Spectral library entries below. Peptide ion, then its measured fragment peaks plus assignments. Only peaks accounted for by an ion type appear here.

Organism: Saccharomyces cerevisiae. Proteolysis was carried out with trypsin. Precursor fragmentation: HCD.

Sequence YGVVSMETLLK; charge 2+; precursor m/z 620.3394
102.056	6	Imm-E
129.103	15	y1-H2O
130.087	9	y1-NH3
136.076	100	Imm-Y
147.114	16	y1
193.099	9	a2
221.093	53	b2
260.199	7	y2
320.163	26	b3
373.285	5	y3
449.170	4	int. SMET
474.333	9	y4
603.373	5	y5
734.414	7	y6
821.448	41	y7
920.517	31	y8
1076.612	14	y10
How sure: 99%

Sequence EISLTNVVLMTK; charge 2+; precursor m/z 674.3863
102.055	12	a1
129.103	9	y1-H2O
147.114	15	y1
215.140	100	a2
225.125	7	b2-H2O
243.134	14	b2
248.162	20	y2
312.158	18	b3-H2O
315.169	8	int. TNV
330.168	8	b3
379.201	24	y3
414.238	6	int. TNVV
492.288	24	y4
526.294	5	b5-H2O
591.359	18	y5
690.428	7	y6
804.464	13	y7
905.517	34	y8
1018.609	7	y9
1105.630	30	y10
How sure: 99%

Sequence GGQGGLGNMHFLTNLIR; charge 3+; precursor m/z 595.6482
101.071	91	Imm-Q
104.053	14	Imm-M
110.071	66	Imm-H
115.051	51	b2
120.081	83	Imm-F
175.120	45	y1
507.302	27	y8^2
616.377	35	y5
658.356	41	y11^2
729.465	46	y6
743.407	19	y13^2
771.924	40	y14^2
876.531	100	y7
1013.594	42	y8
How sure: 99%